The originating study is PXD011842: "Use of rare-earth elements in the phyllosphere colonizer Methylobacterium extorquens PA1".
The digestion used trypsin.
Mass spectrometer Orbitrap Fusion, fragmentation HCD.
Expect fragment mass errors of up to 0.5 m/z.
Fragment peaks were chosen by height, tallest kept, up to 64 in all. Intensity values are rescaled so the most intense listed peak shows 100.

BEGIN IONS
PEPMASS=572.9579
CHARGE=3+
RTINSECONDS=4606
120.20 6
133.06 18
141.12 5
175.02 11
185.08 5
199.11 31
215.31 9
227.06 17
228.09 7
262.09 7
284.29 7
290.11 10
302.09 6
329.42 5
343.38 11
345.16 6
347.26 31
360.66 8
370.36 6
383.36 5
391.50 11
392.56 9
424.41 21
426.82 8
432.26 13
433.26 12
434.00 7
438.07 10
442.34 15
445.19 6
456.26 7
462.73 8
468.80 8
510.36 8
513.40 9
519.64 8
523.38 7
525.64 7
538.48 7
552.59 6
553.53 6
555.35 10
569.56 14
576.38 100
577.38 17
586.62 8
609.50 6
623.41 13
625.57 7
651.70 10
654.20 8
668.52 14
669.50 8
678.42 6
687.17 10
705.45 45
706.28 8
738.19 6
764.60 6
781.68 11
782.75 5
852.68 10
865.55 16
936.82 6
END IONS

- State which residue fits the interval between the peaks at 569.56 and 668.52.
  The gap amounts to 98.96; the matching residue is valine (V) at residue mass 99.07.

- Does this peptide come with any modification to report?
  Yes. Modification list: carbamidomethylation on C9.

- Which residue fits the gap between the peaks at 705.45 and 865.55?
  The spacing of 160.10 matches cysteine (C) with carbamidomethylation, whose residue mass is 160.03.

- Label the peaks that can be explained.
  [(347.26, "y3+ +ATR"), (576.38, "y6+ +GGD"), (705.45, "y7+ +E"), (865.55, "y8+ +C[Carbamidomethyl]"), (468.80, "y9++ +A"), (525.64, "y10++ +L"), (569.56, "b5+"), (668.52, "b6+ +V"), (781.68, "b7+ +L"), (391.50, "b7++"), (852.68, "b8+ +A"), (426.82, "b8++"), (424.41, "y8-H2O++"), (623.41, "y12-H2O++"), (764.60, "b7-NH3+"), (199.11, "a2+"), (577.38, "y6+ M+1"), (669.50, "b6+ M+1"), (706.28, "y7+ M+1"), (782.75, "b7+ M+1")]

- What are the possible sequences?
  {"LLLNDVLAC[Carbamidomethyl]EGGDATR": "secure, 99%"}

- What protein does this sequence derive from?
  Tat pathway signal protein (TK0001_4377, A0A2N9AUH6), residues 126 to 141; number of other genes with the same peptide: 1.

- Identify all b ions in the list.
  b5, b6, b7 and b8.

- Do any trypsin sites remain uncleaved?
  Missed cleavages: none.